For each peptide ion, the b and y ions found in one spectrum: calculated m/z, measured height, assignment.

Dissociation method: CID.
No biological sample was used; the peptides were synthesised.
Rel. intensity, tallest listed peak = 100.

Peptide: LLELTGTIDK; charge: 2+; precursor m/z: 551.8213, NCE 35
227.175 = 28.0 = b2
262.140 = 3.0 = y2
356.218 = 15.0 = b3
375.224 = 2.0 = y3
438.737 = 6.0 = y8++
469.302 = 11.0 = b4
476.271 = 4.0 = y4
495.279 = 3.0 = y9++
533.293 = 31.0 = y5
570.350 = 10.0 = b5
627.371 = 2.0 = b6
634.341 = 32.0 = y6
728.419 = 1.0 = b7
747.425 = 30.0 = y7
841.503 = 1.0 = b8
876.467 = 100.0 = y8
956.530 = 2.0 = b9
989.551 = 4.0 = y9

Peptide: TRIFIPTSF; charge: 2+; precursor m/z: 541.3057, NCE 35
166.086 = 3.0 = y1
253.118 = 5.0 = y2
415.250 = 1.0 = b7++
451.219 = 92.0 = y4
458.766 = 12.0 = b8++
518.309 = 6.0 = b4
564.303 = 4.0 = y5
631.393 = 100.0 = b5
824.455 = 1.0 = y7
829.493 = 9.0 = b7
916.525 = 9.0 = b8

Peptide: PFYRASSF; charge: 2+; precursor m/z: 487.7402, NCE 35
166.086 = 12.0 = y1
245.128 = 21.0 = b2
253.118 = 14.0 = y2
282.650 = 1.0 = b4++
318.169 = 2.0 = b5++
340.150 = 2.0 = y3
361.685 = 7.0 = b6++
405.201 = 19.0 = b7++
408.192 = 3.0 = b3
411.187 = 1.0 = y4
439.214 = 2.0 = y7++
564.293 = 7.0 = b4
567.289 = 10.0 = y5
635.330 = 6.0 = b5
722.362 = 18.0 = b6
730.352 = 100.0 = y6
809.394 = 18.0 = b7
877.420 = 30.0 = y7

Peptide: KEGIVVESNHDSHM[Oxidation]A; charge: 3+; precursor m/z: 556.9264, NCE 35
187.578 = 10.0 = y3++
237.090 = 7.0 = y2
258.145 = 3.0 = b2
357.137 = 1.0 = y6++
374.149 = 3.0 = y3
414.159 = 3.0 = y7++
428.250 = 4.0 = b4
457.675 = 10.0 = y8++
461.181 = 12.0 = y4
478.756 = 11.0 = b9++
522.196 = 32.0 = y9++
527.319 = 100.0 = b5
547.285 = 18.0 = b10++
571.730 = 7.0 = y10++
576.208 = 12.0 = y5
604.799 = 11.0 = b11++
621.264 = 14.0 = y11++
626.387 = 6.0 = b6
648.315 = 5.0 = b12++
677.806 = 4.0 = y12++
706.317 = 29.0 = y13++
713.267 = 15.0 = y6
716.844 = 31.0 = b13++
755.430 = 6.0 = b7
770.838 = 68.0 = y14++
790.362 = 6.0 = b14++
827.310 = 1.0 = y7
842.462 = 2.0 = b8
914.342 = 3.0 = y8
956.505 = 1.0 = b9
1043.385 = 3.0 = y9
1142.453 = 2.0 = y10